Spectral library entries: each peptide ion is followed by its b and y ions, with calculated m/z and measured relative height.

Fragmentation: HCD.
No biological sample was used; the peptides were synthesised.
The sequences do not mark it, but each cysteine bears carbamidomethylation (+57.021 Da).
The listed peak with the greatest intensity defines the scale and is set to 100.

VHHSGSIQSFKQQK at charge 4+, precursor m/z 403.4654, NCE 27
(147.113, 12) (y1+)
(187.600, 5) (b3++)
(231.116, 3) (b4++)
(237.135, 13) (b2+)
(259.627, 5) (b5++)
(266.166, 2) (y4++)
(275.171, 5) (y2+)
(303.143, 5) (b6++)
(336.194, 1) (y8+++)
(339.700, 5) (y5++)
(359.685, 9) (b7++)
(374.194, 29) (b3+)
(383.216, 10) (y6++)
(403.230, 11) (y3+)
(413.223, 3) (y11+++)
(423.714, 15) (b8++)
(446.230, 1) (b12+++)
(447.246, 14) (y7++)
(458.909, 24) (y12+++)
(461.226, 1) (b4+)
(467.230, 6) (b9++)
(503.788, 11) (y8++)
(504.595, 100) (y13+++)
(518.247, 3) (b5+)
(531.325, 21) (y4+)
(547.304, 15) (y9++)
(575.814, 16) (y10++)
(604.812, 1) (b11++)
(605.279, 19) (b6+)
(619.330, 32) (y11++)
(668.841, 1) (b12++)
(678.393, 11) (y5+)
(687.860, 12) (y12++)
(718.363, 6) (b7+)
(765.425, 26) (y6+)
(846.422, 2) (b8+)
(893.484, 7) (y7+)

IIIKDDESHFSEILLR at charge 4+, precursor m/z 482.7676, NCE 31
(175.119, 37) (y1+)
(201.147, 8) (y3++)
(227.175, 50) (b2+)
(257.689, 2) (y4++)
(288.203, 72) (y2+)
(340.259, 3) (b3+)
(401.287, 100) (y3+)
(472.233, 2) (b12+++)
(507.790, 13) (y8++)
(514.371, 26) (y4+)
(526.275, 22) (b9++)
(530.270, 36) (y13+++)
(551.306, 16) (y9++)
(567.965, 37) (y14+++)
(583.381, 3) (b5+)
(599.809, 13) (b10++)
(605.660, 23) (y15+++)
(615.828, 8) (y10++)
(673.341, 19) (y11++)
(698.408, 2) (b6+)
(707.846, 35) (b12++)
(730.446, 47) (y6+)
(730.854, 87) (y12++)
(764.388, 4) (b13++)
(794.902, 89) (y13++)
(827.451, 3) (b7+)
(851.444, 18) (y14++)
(877.514, 34) (y7+)
(914.483, 4) (b8+)
(1014.573, 7) (y8+)
(1051.542, 3) (b9+)
(1101.605, 3) (y9+)

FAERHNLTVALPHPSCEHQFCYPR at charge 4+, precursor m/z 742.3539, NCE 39
(175.119, 47) (y1+)
(219.113, 14) (b2+)
(272.172, 30) (y2+)
(298.136, 12) (y4++)
(321.161, 11) (b5++)
(378.183, 75) (b6++)
(434.725, 44) (b7++)
(435.235, 43) (y3+)
(485.249, 39) (b8++)
(504.257, 26) (b4+)
(534.783, 26) (b9++)
(570.301, 20) (b10++)
(595.266, 35) (y4+)
(641.315, 33) (b5+)
(648.766, 10) (y9++)
(692.282, 23) (y10++)
(740.808, 47) (y11++)
(742.334, 100) (y5+)
(755.358, 39) (b6+)
(870.393, 35) (y6+)
(969.490, 15) (b8+)
(980.478, 9) (b17++)
(1007.452, 38) (y7+)
(1136.494, 14) (y8+)
(1139.596, 25) (b10+)
(1252.680, 17) (b11+)
(1296.525, 15) (y9+)
(1480.610, 49) (y11+)

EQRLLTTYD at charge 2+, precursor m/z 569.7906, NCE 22
(134.045, 56) (y1+)
(297.108, 100) (y2+)
(398.156, 32) (y3+)
(421.740, 20) (b7++)
(499.203, 24) (y4+)
(503.272, 88) (b8++)
(527.294, 20) (b4+)
(640.378, 40) (b5+)
(741.425, 40) (b6+)
(842.473, 60) (b7+)
(1005.536, 16) (b8+)

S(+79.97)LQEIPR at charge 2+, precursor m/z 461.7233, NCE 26
(175.119, 4) (y1+)
(272.172, 47) (y2+)
(281.090, 3) (b2+)
(321.682, 27) (y5++)
(378.224, 4) (y6++)
(385.256, 26) (y3+)
(409.148, 5) (b3+)
(514.298, 100) (y4+)
(538.191, 3) (b4+)
(642.357, 62) (y5+)
(755.441, 7) (y6+)

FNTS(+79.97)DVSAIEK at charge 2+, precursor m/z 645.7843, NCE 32
(147.113, 17) (y1+)
(262.119, 17) (b2+)
(276.155, 13) (y2+)
(389.239, 6) (y3+)
(460.277, 5) (y4+)
(547.309, 16) (y5+)
(646.377, 100) (y6+)
(761.404, 13) (y7+)
(928.402, 6) (y8+)
(1029.450, 2) (y9+)

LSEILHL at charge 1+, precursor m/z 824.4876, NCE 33
(201.123, 5) (b2+)
(269.161, 100) (y2+)
(330.166, 35) (b3+)
(382.245, 23) (y3+)
(443.250, 29) (b4+)
(495.329, 6) (y4+)
(556.334, 9) (b5+)
(624.372, 3) (y5+)
(693.393, 25) (b6+)
(711.404, 7) (y6+)

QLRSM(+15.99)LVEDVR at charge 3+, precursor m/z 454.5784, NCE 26
(175.119, 13) (y1+)
(242.150, 2) (b2+)
(274.187, 100) (y2+)
(309.166, 5) (y5++)
(316.663, 10) (b5++)
(373.205, 12) (b6++)
(389.214, 15) (y3+)
(398.251, 2) (b3+)
(422.739, 3) (b7++)
(518.257, 90) (y4+)
(544.774, 2) (b9++)
(560.793, 9) (y9++)
(617.325, 41) (y5+)
(632.318, 11) (b5+)
(730.409, 8) (y6+)
(745.403, 13) (b6+)
(844.471, 2) (b7+)